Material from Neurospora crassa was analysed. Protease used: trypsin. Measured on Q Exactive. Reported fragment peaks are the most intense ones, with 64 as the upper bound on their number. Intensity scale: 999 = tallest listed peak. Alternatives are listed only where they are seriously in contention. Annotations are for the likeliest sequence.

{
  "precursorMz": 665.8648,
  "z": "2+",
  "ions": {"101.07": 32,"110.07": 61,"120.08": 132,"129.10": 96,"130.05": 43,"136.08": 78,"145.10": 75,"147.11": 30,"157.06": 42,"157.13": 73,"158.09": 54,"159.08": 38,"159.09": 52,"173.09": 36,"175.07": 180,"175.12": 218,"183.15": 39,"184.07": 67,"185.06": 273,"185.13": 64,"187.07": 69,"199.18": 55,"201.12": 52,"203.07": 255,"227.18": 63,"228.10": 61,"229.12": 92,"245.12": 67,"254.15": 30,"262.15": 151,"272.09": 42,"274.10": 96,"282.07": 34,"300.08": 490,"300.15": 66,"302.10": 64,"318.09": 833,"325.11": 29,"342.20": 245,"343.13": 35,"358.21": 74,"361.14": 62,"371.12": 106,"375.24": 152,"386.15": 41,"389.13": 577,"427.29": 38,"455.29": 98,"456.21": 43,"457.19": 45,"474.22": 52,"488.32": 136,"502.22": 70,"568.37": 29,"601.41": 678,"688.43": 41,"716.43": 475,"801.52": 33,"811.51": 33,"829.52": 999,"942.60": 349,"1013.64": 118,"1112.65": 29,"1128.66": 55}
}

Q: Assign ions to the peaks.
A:
ion	m/z
y1 +R	175.12
y2 +S	262.15
y3 +L	375.24
y4 +L	488.32
y5 +L	601.41
y6 +D	716.43
y7 +I	829.52
y8 +I	942.60
y9 +A	1013.64
y10 +D	1128.66
b2 +DS	203.07
b3 +D	318.09
b4 +A	389.13
b5 +I	502.22
y1-NH3	158.09
y2-NH3	245.12
y3-NH3	358.21
y7-H2O	811.51
b2-H2O	185.06
b3-H2O	300.08
b4-H2O	371.12
a2	175.07
a4	361.14
a5	474.22
internal AI-CO	157.13
internal DA-CO	159.08
internal AI	185.13
internal DA	187.07
internal II-CO	199.18
internal LS	201.12
internal II	227.18
internal ID	229.12
internal SDA	274.10
internal DAI	300.15
internal IID	342.20
internal LLLS	427.29
internal IIDL	455.29

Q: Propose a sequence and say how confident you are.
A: DSDAIIDLLLSR 0.99

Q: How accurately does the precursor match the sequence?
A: Compared with the calculated m/z (665.8643), the error amounts to +0.8 ppm.

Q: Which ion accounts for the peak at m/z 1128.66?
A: That's y10 at m/z 1128.66, in other words the last 10 residues (DAIIDLLLSR), charge 1+.

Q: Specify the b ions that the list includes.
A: b2, b3, b4 and b5.